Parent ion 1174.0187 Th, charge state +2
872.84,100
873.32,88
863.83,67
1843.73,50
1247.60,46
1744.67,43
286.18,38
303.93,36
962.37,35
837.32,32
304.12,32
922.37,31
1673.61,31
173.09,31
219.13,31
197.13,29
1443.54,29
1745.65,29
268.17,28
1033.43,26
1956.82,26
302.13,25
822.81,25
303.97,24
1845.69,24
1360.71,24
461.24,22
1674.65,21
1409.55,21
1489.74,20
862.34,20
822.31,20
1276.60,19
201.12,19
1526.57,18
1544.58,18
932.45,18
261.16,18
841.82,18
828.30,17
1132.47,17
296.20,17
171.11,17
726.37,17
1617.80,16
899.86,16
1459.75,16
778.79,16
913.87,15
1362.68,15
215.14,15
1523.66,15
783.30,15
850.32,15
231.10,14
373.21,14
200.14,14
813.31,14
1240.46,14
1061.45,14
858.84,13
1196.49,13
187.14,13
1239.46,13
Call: TSDMGGYATC[Carbamidomethyl]HDFTEAVITALS
Certainty: 90%
Formula: C99H151N25O37S2 | Calculated monoisotopic mass: 2346.0144 Da | Error: +3.6 ppm | Explained intensity: 41% | Bond coverage: 9 of 21 | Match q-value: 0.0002 | Protein: Isocitrate dehydrogenase [NAD] subunit, mitochondrial (Idh3b, A0A668KL51) | Protein positions: 359-380 | Measured neutral mass: 2346.023 Da | Residues whose order the peaks leave open: T1-D3, M4-A8, T9-F13, T19-A20, L21-S22
What each peak is: 219.13: y2 | 304.12: b3 | 783.30: b8 | 1443.54: b13 | 1544.58: b14 | 1673.61: b15 | 837.32: b15²⁺ | 1744.67: b16 | 872.84: b16²⁺ | 1843.73: b17 | 922.37: b17²⁺ | 1956.82: b18 | 201.12: y2-H2O | 373.21: y4-H2O | 1526.57: b14-H2O | 828.30: b15-H2O²⁺ | 863.83: b16-H2O²⁺ | 268.17: internal-ITA-H2O | 286.18: internal-ITA | 302.13: internal-TEA

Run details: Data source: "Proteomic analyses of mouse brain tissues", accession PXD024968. Sample source (organism): Mus musculus. Digest: trypsin. Spectra were recorded on Q Exactive HF using HCD fragmentation.